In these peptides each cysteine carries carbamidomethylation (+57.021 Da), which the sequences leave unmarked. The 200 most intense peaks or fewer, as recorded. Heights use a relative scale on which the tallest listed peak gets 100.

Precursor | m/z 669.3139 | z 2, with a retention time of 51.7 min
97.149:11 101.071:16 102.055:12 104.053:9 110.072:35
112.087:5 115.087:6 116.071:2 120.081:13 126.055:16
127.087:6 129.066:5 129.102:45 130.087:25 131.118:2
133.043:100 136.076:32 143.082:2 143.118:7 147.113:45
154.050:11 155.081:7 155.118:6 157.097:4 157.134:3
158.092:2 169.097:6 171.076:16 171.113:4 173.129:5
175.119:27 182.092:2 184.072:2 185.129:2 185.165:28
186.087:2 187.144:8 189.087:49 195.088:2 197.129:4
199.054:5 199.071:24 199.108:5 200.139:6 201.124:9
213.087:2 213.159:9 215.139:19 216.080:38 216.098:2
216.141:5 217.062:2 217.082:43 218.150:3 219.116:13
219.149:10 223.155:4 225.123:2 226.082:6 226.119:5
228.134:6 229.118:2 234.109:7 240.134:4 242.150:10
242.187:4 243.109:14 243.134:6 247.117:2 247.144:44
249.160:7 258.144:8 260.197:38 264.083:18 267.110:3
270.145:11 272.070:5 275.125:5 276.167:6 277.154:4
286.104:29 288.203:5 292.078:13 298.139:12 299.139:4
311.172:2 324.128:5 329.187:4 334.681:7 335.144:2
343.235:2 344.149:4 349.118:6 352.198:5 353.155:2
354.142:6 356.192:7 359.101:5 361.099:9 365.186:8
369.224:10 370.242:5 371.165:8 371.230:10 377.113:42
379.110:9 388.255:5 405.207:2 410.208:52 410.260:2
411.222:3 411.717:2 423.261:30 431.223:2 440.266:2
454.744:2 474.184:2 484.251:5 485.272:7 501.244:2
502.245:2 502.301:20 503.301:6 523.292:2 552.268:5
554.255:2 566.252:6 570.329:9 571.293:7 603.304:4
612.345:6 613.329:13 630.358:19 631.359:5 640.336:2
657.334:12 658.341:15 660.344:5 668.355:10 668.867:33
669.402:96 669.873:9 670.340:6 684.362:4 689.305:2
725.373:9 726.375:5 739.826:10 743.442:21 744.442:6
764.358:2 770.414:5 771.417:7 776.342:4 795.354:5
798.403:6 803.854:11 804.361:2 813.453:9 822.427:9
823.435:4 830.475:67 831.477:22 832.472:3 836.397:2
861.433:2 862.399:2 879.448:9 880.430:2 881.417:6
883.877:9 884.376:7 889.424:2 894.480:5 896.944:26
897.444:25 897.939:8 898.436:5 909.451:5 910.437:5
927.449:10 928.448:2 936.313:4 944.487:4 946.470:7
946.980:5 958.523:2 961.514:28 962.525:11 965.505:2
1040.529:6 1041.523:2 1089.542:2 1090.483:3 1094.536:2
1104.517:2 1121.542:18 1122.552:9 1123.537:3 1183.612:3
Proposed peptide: SECMSLQNQIK 99%
PTMs: only the fixed ones
Calculated monoisotopic mass: 1336.6115 Da
Error: +1.3 ppm
Neutral mass: 1336.613 Da
Residues the ladder does not order: S1-E2
Explained peaks:
mz,ion
133.043,C(cam) immonium
830.475,y7
189.087,a2
147.113,y1
129.102,y1-H2O
217.082,b2
377.113,b3
260.197,y2
961.514,y8
130.087,y1-NH3
199.071,b2-H2O
831.477,y7 iso1
743.442,y6
502.301,y4
630.358,y5
1121.542,y9
101.071,Q immonium
613.329,y5-NH3
102.055,E immonium
962.525,y8 iso1
371.230,y3-NH3
104.053,M immonium
379.110,int. CMS
361.099,int. CMS-H2O
1122.552,y9 iso1
813.453,y7-NH3
371.165,int. QNQ
356.192,int. LQN
485.272,y4-NH3
503.301,y4 iso1
349.118,a3
744.442,y6 iso1
552.268,y9-H2O++
388.255,y3
359.101,b3-H2O
484.251,int. LQNQ
370.242,y3-H2O
631.359,y5 iso1
944.487,y8-NH3
242.187,y2-H2O
1104.517,y9-NH3

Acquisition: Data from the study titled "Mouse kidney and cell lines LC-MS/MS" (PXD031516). The sample under study is from Mus musculus. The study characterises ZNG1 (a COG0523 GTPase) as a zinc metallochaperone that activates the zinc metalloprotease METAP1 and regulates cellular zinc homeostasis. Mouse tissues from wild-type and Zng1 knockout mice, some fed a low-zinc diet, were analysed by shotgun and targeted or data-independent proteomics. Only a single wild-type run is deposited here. The sample: genotype: wild type. Enzyme used for proteolysis: trypsin. Fragmentation was carried out by HCD.